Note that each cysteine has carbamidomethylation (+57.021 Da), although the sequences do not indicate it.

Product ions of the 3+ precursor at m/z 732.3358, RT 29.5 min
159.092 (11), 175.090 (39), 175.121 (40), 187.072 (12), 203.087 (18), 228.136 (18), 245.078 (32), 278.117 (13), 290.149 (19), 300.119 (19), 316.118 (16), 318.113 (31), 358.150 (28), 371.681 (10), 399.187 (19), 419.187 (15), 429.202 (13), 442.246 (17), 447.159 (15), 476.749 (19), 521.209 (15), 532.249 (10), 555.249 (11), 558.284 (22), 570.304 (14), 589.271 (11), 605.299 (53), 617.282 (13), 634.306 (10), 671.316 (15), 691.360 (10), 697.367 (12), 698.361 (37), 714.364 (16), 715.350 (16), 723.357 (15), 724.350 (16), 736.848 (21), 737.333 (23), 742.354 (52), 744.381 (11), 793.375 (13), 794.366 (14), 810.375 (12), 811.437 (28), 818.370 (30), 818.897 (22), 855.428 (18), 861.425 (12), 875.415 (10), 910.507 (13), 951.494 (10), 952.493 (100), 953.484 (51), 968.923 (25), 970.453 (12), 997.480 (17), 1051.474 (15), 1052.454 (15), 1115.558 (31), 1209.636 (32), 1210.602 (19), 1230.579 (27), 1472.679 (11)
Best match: MADELYNQDYPIHSVEDR
Probability correct: 0.99
Modified residues: none; Molecular formula: C94H139N25O34S; Calculated mass: 2193.9637 Da; Error: +10.0 ppm; Backbone bonds with an ion: 14 of 17; Protein: Glycine amidinotransferase, mitochondrial (GATM, P50440); Protein's organism: Homo sapiens; Observed mass: 2193.986 Da; Stretches of unproven order: M1-A2, N7-Q8, S14-V15
Annotation:
159.092 11 none
175.090 39 a2
175.121 40 y1
187.072 12 internal-AD
203.087 18 b2
228.136 18 none
245.078 32 internal-DE
278.117 13 internal-YN
290.149 19 y2
300.119 19 none
316.118 16 internal-ADE
318.113 31 b3
358.150 28 none
371.681 10 y6^2
399.187 19 none
419.187 15 y3
429.202 13 internal-ADEL
442.246 17 none
447.159 15 b4
476.749 19 y8^2
521.209 15 none
532.249 10 none
555.249 11 none
558.284 22 y9^2
570.304 14 none
589.271 11 none
605.299 53 y5
617.282 13 none
634.306 10 none
671.316 15 y11-NH3^2
691.360 10 none
697.367 12 none
698.361 37 none
714.364 16 none
715.350 16 none
723.357 15 none
724.350 16 y6-H2O
736.848 21 y12^2
737.333 23 none
742.354 52 y6
744.381 11 none
793.375 13 none
794.366 14 none
810.375 12 none
811.437 28 none
818.370 30 y13^2
818.897 22 none
855.428 18 y7
861.425 12 none
875.415 10 none
910.507 13 none
951.494 10 none
952.493 100 y8
953.484 51 none
968.923 25 none
970.453 12 none
997.480 17 none
1051.474 15 none
1052.454 15 none
1115.558 31 y9
1209.636 32 none
1210.602 19 none
1230.579 27 y10
1472.679 11 y12

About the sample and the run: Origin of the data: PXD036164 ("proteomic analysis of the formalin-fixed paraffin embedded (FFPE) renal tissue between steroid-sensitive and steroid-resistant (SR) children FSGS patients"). The sample comes from Homo sapiens. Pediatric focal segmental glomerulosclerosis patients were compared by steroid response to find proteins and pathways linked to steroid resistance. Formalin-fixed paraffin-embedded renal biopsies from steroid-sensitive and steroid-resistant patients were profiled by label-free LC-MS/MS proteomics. Experimental condition: material: kidney biopsy, formalin-fixed paraffin-embedded; clinical group: focal segmental glomerulosclerosis (children). For digestion, trypsin was used. Acquisition details: instrument Q Exactive HF, fragmentation HCD.